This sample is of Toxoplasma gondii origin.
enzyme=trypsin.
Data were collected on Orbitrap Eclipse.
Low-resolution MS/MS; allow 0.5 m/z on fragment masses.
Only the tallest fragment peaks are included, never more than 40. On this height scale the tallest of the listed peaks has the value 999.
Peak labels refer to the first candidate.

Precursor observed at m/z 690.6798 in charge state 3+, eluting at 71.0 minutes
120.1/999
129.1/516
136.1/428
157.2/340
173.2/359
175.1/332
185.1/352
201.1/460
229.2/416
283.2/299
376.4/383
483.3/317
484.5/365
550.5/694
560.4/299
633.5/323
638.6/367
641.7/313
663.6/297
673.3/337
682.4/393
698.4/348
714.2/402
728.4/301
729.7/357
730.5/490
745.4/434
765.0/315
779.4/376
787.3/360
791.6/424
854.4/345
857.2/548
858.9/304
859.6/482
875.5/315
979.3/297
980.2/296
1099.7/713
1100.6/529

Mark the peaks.
y1 = 175.1, y5 = 560.4, y7 = 745.4, y10 = 1099.7, y10++ = 550.5, y15++ = 791.6, b2 = 229.2, b3 = 376.4, b12++ = 663.6, y1-H2O = 157.2, a2 = 201.1, imm F = 120.1, y10 13C = 1100.6

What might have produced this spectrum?
EVFLPASLNPQENADAQAR [99%]